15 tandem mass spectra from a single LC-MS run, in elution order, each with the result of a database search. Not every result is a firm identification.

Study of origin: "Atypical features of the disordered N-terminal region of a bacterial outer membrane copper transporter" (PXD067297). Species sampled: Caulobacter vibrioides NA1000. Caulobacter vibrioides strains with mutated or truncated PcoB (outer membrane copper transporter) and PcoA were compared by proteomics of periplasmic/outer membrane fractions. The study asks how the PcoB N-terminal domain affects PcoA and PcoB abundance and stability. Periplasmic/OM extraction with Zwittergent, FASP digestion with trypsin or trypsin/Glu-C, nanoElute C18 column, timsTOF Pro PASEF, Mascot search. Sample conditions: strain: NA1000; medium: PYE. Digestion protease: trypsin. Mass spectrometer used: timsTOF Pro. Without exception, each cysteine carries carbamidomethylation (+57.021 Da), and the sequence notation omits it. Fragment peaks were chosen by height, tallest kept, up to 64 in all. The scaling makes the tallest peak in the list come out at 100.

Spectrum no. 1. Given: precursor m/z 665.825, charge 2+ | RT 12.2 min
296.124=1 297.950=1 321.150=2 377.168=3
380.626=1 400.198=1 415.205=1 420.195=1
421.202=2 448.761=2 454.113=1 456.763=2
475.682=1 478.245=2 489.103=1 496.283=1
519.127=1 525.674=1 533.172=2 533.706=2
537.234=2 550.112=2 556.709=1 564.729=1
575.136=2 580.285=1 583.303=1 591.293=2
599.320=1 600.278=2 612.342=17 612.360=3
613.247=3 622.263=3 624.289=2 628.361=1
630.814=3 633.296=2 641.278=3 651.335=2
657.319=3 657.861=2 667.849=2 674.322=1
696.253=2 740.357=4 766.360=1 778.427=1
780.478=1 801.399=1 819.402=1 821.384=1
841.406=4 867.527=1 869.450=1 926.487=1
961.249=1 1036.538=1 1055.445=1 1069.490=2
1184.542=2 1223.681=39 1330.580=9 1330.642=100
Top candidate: MRHSEVTLDDK - fairly high, 90%
Elemental formula: C54H91N17O20S | Observed mass: 1329.635 Da
Matched peaks:
321.150  b(5)++
377.168  y(3)
421.202  b(7)++
591.293  y(5)
641.278  b(5)
657.319  prec-NH3++
740.357  b(6)
801.399  y(7)-H2O
819.402  y(7)
841.406  b(7)
1069.490  b(9)
1184.542  b(10)
1330.642  prec

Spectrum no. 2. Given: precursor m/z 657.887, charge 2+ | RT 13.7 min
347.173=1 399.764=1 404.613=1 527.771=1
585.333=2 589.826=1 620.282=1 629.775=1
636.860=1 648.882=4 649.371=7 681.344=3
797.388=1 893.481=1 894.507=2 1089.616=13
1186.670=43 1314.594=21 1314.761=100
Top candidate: KPPVVIANHPSR - fairly high, 90%
Elemental formula: C59H99N19O15 | Observed mass: 1313.759 Da
Matched peaks:
585.333  y(11)-NH3++
648.882  prec-H2O++
649.371  prec-NH3++
681.344  y(6)
893.481  y(8)
1089.616  y(10)
1186.670  y(11)
1314.761  prec

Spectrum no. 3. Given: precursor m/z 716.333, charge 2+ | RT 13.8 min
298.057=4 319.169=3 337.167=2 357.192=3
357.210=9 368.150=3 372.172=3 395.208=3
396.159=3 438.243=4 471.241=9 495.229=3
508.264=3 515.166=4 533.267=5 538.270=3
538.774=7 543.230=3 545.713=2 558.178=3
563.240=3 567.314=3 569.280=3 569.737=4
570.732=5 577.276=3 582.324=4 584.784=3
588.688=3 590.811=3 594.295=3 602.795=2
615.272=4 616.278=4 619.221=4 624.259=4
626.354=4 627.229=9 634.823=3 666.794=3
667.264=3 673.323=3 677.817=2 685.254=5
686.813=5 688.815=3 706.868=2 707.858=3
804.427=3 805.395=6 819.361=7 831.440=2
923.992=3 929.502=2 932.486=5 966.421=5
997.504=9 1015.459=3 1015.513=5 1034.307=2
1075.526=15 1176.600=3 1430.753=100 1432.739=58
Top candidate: VTAGHFADNEASGR - fairly high, 90%
Elemental formula: C59H90N20O22 | Observed mass: 1430.651 Da
Matched peaks:
319.169  y(3)
543.230  y(10)-H2O++
615.272  y(6)-H2O
616.278  y(12)++
666.794  y(13)++
819.361  y(8)
966.421  y(9)

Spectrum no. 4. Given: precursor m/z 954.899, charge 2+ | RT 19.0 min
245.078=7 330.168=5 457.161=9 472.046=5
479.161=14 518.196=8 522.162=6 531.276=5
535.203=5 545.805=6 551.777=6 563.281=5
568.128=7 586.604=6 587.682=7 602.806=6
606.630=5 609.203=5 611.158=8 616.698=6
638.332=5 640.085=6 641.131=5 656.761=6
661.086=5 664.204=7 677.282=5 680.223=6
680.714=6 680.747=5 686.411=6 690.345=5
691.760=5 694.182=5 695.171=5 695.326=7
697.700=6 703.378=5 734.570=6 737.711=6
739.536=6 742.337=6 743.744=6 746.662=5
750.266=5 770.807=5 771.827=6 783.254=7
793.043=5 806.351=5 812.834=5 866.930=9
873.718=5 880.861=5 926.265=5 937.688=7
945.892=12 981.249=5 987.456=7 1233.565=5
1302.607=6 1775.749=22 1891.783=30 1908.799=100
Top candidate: AARLESDNEDLSESEED - low, 60%
Observed mass: 1907.783 Da
Matched peaks:
245.078  y(2)-H2O
479.161  y(4)
945.892  prec-H2O++
1775.749  b(16)
1908.799  prec

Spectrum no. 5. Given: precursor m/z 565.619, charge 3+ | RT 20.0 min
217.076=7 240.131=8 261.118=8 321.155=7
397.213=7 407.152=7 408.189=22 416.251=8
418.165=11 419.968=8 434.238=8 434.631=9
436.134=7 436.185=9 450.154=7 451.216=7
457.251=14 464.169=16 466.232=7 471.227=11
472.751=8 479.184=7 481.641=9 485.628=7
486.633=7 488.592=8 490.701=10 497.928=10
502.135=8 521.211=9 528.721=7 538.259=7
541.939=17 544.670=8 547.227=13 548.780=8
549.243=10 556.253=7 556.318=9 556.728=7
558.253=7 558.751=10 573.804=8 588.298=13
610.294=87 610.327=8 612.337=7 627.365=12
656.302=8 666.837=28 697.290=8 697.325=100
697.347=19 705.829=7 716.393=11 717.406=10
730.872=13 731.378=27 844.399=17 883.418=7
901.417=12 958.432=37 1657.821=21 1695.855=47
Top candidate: AYKADMADLKDSPAAK - fairly high, 90%
Elemental formula: C73H119N19O25S | Observed mass: 1693.835 Da
Matched peaks:
434.238  b(4)
472.751  y(9)++
541.939  y(15)+++
588.298  y(6)
716.393  y(7)
730.872  y(14)++

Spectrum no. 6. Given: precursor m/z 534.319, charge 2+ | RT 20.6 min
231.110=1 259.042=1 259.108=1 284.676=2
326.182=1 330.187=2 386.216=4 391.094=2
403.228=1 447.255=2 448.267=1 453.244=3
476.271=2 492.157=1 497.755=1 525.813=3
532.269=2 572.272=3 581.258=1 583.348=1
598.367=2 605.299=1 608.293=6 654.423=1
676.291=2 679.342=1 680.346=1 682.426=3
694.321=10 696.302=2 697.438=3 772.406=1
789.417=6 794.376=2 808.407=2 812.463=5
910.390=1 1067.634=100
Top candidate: VRDVLVPGGR - fairly high, 90%
Elemental formula: C46H82N16O13 | Observed mass: 1066.623 Da
Matched peaks:
386.216  y(4)
453.244  b(4)-NH3
476.271  y(9)-NH3++
525.813  prec-NH3++
598.367  y(6)
682.426  b(6)
697.438  y(7)
812.463  y(8)
1067.634  prec

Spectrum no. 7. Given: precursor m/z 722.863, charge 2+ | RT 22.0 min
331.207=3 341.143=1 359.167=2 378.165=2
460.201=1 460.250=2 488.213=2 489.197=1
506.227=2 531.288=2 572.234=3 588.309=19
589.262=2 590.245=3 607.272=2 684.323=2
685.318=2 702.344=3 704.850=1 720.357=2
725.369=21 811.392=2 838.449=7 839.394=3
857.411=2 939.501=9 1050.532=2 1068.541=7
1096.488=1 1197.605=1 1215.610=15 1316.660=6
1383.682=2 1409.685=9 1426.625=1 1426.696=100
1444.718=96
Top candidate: QTFETLHGAEGVR - high, 99%
Elemental formula: C62H97N19O21 | Observed mass: 1443.711 Da
Matched peaks:
331.207  y(3)
359.167  b(3)-H2O
378.165  int(TFE)
460.250  y(4)
488.213  b(4)-H2O
489.197  b(4)-NH3
506.227  b(4)
531.288  y(5)
588.309  y(6)
589.262  b(5)-H2O
590.245  b(5)-NH3
607.272  b(5)
702.344  b(6)-H2O
720.357  b(6)
725.369  y(7)
838.449  y(8)
839.394  b(7)-H2O
857.411  b(7)
939.501  y(9)
1050.532  y(10)-H2O
1068.541  y(10)
1197.605  y(11)-H2O
1215.610  y(11)
1316.660  y(12)
1444.718  prec

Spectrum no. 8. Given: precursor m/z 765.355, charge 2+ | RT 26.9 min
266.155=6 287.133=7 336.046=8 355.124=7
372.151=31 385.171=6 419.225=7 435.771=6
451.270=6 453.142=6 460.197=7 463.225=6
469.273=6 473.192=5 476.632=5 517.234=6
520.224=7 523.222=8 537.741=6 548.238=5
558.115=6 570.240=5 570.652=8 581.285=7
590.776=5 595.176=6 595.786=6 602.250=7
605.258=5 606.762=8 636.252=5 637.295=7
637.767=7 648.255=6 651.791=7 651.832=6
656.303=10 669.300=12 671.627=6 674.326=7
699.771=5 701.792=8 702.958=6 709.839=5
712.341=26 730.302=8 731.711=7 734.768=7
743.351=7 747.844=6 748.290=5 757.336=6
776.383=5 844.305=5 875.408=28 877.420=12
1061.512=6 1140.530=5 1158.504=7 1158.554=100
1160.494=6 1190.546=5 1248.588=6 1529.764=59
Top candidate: NAADPSVYPNYYR - fairly high, 90%
Elemental formula: C69H96N18O22 | Observed mass: 1528.695 Da
Matched peaks:
355.124  b(4)-NH3
372.151  b(4)
637.295  y(10)++
712.341  y(5)
875.408  y(6)
1061.512  y(8)
1158.554  y(9)

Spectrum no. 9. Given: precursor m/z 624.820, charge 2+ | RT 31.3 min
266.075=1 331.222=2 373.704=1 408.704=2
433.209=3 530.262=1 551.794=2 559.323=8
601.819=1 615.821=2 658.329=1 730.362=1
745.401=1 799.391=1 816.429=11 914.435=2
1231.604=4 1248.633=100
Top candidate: FGLDAADLDRR - fairly high, 90%
Elemental formula: C53H85N17O18 | Observed mass: 1247.625 Da
Matched peaks:
331.222  y(2)
433.209  b(4)
559.323  y(4)
615.821  prec-H2O++
745.401  y(6)
799.391  y(7)-NH3
816.429  y(7)
914.435  y(8)-NH3
1248.633  prec

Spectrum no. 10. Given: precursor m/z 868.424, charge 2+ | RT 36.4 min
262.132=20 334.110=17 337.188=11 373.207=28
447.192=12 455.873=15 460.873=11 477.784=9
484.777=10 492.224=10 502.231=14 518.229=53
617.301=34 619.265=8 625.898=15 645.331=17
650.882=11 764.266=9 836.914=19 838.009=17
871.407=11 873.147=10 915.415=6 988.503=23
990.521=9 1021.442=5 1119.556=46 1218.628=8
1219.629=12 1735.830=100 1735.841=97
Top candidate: GEM[Oxidation]LAVMGELGMKPEK - fairly high, 90%
Elemental formula: C73H126N18O24S3 | Observed mass: 1734.833 Da
Matched peaks:
334.110  b(3)
373.207  y(3)
447.192  b(4)
518.229  b(5)
617.301  b(6)
645.331  y(12)++
988.503  y(9)
1119.556  y(10)
1218.628  y(11)
1219.629  y(11) 13C
1735.841  prec

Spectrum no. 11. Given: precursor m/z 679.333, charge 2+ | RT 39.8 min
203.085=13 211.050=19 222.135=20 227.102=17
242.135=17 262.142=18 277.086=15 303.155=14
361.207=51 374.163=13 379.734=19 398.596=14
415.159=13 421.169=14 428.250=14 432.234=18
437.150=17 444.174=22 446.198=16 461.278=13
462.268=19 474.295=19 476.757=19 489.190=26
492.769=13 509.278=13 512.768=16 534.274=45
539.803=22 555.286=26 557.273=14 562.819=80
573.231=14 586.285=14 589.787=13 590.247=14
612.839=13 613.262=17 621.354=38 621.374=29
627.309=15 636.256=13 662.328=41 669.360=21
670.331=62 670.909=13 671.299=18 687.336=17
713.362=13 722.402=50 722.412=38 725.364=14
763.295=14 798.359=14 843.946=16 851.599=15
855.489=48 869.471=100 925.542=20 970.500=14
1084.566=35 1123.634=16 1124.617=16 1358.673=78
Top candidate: SGENTFTFIVDK - high, 99%
Elemental formula: C61H92N14O21 | Observed mass: 1356.651 Da
Matched peaks:
262.142  y(2)
361.207  y(3)
461.278  int(TFIV)
474.295  y(4)
476.757  y(8)-H2O++
489.190  b(5)
509.278  int(FTFI)
534.274  y(9)-NH3++
621.354  y(5)
627.309  y(11)-NH3++
636.256  b(6)
670.331  prec-H2O++
722.412  y(6)
869.471  y(7)
1084.566  y(9)

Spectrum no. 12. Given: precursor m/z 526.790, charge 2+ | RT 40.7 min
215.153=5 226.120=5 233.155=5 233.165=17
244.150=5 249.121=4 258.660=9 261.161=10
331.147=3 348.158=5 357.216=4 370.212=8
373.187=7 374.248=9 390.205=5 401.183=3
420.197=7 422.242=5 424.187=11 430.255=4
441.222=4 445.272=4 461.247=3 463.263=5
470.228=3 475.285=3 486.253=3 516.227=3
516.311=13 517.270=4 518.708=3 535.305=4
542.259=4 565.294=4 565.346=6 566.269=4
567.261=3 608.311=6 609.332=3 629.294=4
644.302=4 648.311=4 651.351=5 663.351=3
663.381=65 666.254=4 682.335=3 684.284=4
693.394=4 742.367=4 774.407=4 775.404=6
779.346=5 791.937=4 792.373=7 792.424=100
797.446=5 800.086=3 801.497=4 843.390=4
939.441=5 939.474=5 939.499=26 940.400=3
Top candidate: IFEFAALNK - high, 99%
Elemental formula: C51H77N11O13 | Observed mass: 1051.565 Da
Matched peaks:
233.165  a(2)
258.660  y(5)++
261.161  b(2)
348.158  int(EFA)
357.216  y(3)-NH3
390.205  b(3)
424.187  int(FEF)
445.272  y(4)
461.247  y(8)-H2O++
516.311  y(5)
608.311  b(5)
663.381  y(6)
774.407  b(7)-H2O
775.404  y(7)-NH3
792.424  b(7)
939.499  y(8)

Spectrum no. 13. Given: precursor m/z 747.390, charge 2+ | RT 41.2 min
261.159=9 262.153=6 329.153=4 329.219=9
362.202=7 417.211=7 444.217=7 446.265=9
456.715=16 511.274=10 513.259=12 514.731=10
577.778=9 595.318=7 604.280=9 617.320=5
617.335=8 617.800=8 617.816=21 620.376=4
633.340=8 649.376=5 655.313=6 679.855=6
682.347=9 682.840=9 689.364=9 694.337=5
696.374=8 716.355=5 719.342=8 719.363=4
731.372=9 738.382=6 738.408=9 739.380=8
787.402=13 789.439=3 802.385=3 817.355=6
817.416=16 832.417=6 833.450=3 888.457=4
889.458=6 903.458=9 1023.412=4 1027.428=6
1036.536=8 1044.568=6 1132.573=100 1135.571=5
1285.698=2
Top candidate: LFTPFAQGDASIAR - fairly high, 90%
Elemental formula: C68H104N18O20 | Observed mass: 1492.765 Da
Matched peaks:
261.159  b(2)
362.202  b(3)
417.211  int(TPFA)
446.265  y(4)
617.320  y(12)++
682.347  y(13)-NH3++
689.364  y(7)
738.382  prec-H2O++
787.402  b(7)-H2O
817.416  y(8)
888.457  y(9)
1132.573  y(11)

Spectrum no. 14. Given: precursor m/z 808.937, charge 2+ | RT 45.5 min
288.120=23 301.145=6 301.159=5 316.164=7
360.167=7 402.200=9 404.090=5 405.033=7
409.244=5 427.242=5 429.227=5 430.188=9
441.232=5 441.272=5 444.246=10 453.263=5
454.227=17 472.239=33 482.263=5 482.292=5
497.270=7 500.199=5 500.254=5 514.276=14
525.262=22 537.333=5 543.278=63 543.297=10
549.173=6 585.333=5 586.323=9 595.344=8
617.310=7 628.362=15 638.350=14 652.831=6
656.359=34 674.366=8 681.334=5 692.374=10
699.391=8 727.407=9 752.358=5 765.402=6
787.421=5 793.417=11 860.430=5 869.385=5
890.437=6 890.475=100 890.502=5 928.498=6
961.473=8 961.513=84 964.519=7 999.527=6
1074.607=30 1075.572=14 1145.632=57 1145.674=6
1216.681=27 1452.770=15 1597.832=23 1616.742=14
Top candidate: TGELAAIAPTPWYVK - high, 99%
Elemental formula: C77H117N17O21 | Observed mass: 1615.859 Da
Matched peaks:
288.120  b(3)
409.244  y(3)
444.246  a(5)
454.227  b(5)-H2O
472.239  b(5)
525.262  b(6)-H2O
543.278  b(6)
628.362  a(7)
638.350  b(7)-H2O
656.359  b(7)
692.374  y(5)
727.407  b(8)
793.417  y(6)
890.475  y(7)
961.513  y(8)
1074.607  y(9)
1145.632  y(10)
1216.681  y(11)
1452.770  b(14)-H2O

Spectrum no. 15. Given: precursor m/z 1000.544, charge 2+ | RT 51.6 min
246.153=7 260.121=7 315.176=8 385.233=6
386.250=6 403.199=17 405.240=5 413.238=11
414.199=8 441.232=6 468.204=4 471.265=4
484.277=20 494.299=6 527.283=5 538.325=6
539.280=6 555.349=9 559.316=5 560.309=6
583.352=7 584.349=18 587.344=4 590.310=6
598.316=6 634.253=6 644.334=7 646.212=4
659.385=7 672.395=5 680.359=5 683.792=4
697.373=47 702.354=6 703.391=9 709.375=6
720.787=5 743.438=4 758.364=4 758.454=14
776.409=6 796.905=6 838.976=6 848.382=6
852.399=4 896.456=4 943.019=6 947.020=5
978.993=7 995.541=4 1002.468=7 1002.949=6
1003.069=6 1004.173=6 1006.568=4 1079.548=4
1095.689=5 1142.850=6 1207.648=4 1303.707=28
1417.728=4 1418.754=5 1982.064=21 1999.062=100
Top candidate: AVLEAVNPAETFVVATAAAR - fairly high, 90%
Elemental formula: C89H146N24O28 | Observed mass: 1999.073 Da
Matched peaks:
246.153  y(2)
413.238  b(4)
414.199  int(EAVN)
471.265  y(5)-H2O
484.277  b(5)
555.349  a(6)
560.309  y(6)
583.352  b(6)
659.385  y(7)
680.359  b(7)-NH3
709.375  y(14)++
758.454  y(8)
1006.568  y(10)
1303.707  y(13)
1417.728  y(14)